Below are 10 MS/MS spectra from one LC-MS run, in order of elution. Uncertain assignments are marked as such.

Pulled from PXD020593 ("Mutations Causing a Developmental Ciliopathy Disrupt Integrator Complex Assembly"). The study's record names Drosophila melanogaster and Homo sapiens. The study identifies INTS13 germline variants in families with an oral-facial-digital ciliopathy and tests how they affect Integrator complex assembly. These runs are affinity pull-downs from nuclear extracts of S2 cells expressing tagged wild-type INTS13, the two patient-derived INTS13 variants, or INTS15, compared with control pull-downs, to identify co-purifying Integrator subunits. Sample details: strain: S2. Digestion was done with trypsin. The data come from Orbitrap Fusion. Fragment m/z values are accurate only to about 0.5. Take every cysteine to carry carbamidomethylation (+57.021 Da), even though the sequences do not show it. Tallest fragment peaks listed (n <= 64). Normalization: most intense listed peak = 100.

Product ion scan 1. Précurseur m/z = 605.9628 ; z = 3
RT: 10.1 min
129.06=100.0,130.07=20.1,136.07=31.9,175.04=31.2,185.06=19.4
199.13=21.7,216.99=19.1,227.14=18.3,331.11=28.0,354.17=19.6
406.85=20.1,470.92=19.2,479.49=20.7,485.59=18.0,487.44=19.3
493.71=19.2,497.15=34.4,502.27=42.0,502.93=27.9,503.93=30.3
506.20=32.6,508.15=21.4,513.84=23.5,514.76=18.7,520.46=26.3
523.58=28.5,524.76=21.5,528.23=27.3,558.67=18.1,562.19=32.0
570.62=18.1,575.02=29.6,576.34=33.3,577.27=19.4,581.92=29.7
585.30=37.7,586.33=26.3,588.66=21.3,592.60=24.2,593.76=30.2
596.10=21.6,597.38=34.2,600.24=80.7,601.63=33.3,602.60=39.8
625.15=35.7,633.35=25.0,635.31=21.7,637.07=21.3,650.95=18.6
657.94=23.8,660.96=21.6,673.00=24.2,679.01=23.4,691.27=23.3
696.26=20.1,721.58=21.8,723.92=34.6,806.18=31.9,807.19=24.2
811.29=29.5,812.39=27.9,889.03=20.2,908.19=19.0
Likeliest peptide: unknown

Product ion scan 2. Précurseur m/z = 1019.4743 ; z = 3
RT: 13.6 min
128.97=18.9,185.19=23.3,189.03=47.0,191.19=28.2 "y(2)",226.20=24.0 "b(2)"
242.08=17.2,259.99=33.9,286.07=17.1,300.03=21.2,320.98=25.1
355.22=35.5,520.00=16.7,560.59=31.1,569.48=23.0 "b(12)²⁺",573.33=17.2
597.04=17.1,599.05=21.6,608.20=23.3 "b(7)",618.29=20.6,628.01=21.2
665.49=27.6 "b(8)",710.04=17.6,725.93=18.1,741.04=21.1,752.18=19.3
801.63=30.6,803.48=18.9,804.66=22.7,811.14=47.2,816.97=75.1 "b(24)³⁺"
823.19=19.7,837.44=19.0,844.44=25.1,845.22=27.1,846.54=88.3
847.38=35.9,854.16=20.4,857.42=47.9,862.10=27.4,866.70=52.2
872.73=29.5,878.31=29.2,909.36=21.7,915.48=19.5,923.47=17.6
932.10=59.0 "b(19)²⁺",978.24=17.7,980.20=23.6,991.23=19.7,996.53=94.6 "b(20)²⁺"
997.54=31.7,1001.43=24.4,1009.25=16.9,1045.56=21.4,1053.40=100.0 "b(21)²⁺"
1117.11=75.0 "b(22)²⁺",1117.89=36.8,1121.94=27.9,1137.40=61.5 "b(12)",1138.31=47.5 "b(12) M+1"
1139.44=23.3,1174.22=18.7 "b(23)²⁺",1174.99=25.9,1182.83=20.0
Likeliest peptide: KPNGPGGGSEQQPEKN(deam)GAQELQNTTTESTA (0.85)
Explained intensity: 33% | Protein match: LD37574p (yps, Q95RE4) | Position in protein: 323-352

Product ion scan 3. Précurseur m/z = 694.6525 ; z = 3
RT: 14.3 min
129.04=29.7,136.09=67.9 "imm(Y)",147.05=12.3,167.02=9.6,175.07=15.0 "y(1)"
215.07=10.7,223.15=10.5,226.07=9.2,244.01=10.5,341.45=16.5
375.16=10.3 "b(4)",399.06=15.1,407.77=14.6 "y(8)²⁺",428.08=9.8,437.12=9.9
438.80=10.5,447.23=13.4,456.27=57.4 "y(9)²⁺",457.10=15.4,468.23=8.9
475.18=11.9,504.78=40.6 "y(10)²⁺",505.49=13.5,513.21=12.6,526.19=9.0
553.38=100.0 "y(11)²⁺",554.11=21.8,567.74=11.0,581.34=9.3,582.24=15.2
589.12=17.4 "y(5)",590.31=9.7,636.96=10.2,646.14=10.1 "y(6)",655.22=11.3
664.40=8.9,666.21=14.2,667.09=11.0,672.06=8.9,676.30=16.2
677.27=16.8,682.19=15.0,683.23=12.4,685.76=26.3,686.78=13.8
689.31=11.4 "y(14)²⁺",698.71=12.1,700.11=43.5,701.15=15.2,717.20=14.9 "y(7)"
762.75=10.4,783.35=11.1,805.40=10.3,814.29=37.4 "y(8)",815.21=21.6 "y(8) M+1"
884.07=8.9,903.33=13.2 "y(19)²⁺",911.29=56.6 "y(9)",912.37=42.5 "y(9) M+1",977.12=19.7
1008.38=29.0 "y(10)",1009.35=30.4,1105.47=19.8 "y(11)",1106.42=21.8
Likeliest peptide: GGYPGASN(deam)GSQPPPPAGYGGHR (0.95)
Explained intensity: 47% | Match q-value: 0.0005

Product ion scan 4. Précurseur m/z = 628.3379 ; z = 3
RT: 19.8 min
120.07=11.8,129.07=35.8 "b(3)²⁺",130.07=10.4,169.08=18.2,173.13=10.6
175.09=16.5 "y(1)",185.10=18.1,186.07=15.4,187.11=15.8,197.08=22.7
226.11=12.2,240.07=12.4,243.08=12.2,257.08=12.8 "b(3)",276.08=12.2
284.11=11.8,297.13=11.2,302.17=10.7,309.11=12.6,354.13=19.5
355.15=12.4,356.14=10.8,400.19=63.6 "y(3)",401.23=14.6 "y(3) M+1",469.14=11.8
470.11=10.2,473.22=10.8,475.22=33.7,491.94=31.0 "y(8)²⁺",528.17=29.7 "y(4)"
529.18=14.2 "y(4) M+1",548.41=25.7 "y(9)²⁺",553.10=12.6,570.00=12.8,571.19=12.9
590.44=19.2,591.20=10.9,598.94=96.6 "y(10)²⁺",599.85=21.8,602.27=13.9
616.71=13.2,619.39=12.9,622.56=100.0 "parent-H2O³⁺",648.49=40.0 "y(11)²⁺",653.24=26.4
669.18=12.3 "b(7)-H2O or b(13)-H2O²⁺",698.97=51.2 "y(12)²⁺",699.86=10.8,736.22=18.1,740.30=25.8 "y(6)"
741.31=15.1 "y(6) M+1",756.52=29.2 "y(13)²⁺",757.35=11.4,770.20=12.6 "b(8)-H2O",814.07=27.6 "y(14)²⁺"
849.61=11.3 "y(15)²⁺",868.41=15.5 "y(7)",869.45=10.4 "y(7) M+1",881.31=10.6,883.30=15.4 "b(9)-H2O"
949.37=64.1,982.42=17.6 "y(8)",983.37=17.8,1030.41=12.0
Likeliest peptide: QGAN(deam)DTVTLNQIVKPQR (0.98)
Explained intensity: 54% | Protein match: Integrator complex subunit 7 (defl, Q9VT41) | Position in protein: 916-932

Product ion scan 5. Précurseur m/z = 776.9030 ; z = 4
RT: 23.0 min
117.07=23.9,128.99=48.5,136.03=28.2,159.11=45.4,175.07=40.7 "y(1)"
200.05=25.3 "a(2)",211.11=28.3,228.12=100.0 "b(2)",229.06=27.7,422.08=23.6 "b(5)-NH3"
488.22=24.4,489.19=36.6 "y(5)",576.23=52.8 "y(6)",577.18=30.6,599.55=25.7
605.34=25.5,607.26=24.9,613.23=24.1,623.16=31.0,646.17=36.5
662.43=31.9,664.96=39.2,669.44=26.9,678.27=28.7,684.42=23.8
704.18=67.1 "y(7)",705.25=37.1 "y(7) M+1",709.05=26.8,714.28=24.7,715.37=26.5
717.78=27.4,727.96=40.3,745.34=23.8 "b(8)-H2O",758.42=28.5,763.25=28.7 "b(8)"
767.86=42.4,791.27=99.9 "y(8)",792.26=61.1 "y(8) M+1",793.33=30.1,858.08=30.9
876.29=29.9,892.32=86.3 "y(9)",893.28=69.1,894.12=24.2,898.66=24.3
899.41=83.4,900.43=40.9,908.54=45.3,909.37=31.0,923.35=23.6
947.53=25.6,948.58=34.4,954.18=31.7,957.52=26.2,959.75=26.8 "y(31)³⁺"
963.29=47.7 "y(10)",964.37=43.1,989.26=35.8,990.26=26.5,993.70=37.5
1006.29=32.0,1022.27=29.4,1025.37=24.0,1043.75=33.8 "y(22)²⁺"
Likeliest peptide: VQPGGPINAALPPHSFAGGTATVATSQSSGGIR selected as M+1 (0.85)
Explained intensity: 33% | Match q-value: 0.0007 | Protein match: Homeotic protein female sterile (fs(1)h, P13709) | Position in protein: 1237-1269

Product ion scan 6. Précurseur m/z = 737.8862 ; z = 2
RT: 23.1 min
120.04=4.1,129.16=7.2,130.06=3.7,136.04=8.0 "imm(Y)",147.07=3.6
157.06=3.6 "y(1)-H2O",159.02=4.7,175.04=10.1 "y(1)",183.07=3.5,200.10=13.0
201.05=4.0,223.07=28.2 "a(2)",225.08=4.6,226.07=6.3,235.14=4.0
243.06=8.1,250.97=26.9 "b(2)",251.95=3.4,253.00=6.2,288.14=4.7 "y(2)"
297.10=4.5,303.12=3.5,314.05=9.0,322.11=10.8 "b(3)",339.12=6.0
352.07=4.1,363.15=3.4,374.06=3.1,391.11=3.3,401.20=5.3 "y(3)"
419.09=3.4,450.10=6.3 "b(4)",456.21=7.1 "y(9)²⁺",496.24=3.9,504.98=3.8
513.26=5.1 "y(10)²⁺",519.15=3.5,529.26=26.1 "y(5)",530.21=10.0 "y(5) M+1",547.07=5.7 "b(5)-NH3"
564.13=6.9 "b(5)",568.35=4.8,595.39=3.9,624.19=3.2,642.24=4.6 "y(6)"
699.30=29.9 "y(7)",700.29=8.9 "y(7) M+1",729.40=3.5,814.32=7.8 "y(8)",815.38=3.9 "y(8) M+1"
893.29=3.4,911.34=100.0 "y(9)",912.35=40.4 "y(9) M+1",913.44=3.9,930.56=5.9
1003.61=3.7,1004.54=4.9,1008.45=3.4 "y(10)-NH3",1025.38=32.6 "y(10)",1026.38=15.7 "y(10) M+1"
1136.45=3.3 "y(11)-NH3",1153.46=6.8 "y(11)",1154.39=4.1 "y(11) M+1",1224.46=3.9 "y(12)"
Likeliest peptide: SYAQNPN(deam)GIGALIR (0.98)
Explained intensity: 72% | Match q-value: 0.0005 | Protein match: Integrator complex subunit 5 (omd, Q9VFS6) | Position in protein: 428-441

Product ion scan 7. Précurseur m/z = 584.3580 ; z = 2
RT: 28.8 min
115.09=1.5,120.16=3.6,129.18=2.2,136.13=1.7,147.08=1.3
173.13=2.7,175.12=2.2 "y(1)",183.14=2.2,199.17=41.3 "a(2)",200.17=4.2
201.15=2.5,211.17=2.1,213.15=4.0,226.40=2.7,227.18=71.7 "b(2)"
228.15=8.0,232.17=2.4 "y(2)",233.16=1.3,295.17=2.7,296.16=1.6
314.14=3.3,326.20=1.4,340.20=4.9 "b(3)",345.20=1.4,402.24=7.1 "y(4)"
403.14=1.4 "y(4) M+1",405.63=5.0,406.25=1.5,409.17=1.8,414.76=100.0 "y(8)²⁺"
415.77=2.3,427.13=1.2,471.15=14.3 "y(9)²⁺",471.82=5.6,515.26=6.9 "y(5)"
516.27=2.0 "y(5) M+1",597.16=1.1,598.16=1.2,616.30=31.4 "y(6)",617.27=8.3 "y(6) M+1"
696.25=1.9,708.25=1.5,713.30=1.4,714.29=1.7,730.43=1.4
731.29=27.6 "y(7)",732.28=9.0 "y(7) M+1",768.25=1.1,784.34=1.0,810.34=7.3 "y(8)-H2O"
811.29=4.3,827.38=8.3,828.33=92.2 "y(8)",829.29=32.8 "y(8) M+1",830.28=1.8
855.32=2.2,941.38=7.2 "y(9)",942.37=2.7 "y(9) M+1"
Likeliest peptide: LLLPN(deam)TLGLGR (0.98)
Explained intensity: 83% | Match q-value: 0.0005 | Protein match: Heat shock protein 27 (Hsp27, P02518) | Position in protein: 44-54

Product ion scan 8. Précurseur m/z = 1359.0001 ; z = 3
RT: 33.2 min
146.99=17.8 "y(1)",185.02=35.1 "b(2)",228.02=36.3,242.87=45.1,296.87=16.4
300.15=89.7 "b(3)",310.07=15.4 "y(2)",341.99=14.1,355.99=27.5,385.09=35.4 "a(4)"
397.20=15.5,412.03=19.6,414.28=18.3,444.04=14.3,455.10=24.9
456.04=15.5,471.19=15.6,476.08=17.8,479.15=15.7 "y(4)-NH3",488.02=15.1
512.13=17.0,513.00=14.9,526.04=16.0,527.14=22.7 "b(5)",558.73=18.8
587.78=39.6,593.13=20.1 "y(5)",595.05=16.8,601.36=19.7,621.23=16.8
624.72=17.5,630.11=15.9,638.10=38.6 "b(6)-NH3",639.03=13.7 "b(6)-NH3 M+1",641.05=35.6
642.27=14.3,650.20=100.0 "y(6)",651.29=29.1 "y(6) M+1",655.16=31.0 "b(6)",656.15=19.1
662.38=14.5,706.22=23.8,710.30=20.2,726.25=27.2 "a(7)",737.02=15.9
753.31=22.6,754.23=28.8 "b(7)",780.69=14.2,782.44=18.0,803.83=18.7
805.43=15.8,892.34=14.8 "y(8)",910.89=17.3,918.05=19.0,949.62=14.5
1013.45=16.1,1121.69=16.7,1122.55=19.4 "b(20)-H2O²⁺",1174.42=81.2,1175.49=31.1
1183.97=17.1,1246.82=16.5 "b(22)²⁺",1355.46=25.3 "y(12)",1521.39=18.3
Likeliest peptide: IADINQVYTQNAEMRPLGCSMVLIAYDNEIGPSVYK selected as M+2 (0.85)
Explained intensity: 38% | Protein match: Proteasome subunit alpha type-6 (Prosalpha1, Q9XZJ4) | Position in protein: 118-153

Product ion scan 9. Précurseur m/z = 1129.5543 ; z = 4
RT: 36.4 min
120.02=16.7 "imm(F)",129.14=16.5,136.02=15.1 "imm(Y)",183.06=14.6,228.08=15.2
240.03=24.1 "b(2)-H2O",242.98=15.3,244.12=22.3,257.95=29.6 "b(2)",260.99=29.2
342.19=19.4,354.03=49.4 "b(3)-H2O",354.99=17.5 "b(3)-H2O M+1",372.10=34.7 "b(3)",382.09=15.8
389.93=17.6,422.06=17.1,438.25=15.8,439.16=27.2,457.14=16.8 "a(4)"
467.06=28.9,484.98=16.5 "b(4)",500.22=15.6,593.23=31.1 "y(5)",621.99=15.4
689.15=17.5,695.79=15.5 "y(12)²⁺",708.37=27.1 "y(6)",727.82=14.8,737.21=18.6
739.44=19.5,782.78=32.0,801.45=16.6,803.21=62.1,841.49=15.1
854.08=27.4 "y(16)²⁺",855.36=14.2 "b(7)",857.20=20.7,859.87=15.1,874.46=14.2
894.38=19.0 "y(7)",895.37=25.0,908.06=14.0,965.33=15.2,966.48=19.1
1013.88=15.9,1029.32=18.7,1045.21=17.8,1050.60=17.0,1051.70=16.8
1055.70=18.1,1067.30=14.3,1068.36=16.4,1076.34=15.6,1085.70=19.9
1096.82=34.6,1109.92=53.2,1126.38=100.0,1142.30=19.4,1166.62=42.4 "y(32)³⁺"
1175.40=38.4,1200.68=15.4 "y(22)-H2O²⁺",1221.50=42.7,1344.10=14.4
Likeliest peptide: EQNIEQIYPVN(deam)ALSFHNVYQTFATGGSDGIVNIWDGFNKK (0.25); else EQNIEQIYPVNALSFHN(deam)VYQTFATGGSDGIVNIWDGFNKK (0.20); else EQNIEQIYPVNALSFHNVYQTFATGGSDGIVN(deam)IWDGFNKK (0.20); else EQNIEQIYPVNALSFHNVYQTFATGGSDGIVNIWDGFNKK selected as M+1 (0.15)
A deamidated peptide is hard to tell from a heavier isotope of the unmodified one.
Protein match: Mitotic checkpoint control protein (Bub3, O76523) | Position in protein: 229-268

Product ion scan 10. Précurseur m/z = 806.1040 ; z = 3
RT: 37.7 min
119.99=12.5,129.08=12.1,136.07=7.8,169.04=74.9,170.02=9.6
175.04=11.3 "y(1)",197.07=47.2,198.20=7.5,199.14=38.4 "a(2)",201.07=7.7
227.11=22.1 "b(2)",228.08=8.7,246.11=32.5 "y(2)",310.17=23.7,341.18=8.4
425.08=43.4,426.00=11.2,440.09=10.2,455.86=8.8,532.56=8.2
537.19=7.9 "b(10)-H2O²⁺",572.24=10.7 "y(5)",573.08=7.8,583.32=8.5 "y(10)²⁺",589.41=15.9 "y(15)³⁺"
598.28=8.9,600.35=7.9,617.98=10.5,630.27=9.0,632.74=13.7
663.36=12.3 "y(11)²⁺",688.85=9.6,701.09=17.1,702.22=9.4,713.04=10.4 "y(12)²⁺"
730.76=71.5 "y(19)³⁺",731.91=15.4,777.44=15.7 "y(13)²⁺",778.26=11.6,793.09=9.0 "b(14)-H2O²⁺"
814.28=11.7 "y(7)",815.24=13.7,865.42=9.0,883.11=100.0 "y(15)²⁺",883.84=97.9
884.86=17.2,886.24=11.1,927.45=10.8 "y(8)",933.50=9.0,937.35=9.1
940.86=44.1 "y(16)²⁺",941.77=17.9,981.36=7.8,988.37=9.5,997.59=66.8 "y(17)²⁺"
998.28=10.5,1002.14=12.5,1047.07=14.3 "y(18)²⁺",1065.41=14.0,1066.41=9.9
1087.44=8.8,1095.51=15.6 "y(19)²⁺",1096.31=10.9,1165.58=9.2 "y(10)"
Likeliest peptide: LLPVLDPN(deam)EVCTHLLEVLNAR (0.90)
Explained intensity: 44% | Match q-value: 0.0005 | Protein match: CG9273-PA (CG9273, C0MJ04) | Position in protein: 123-143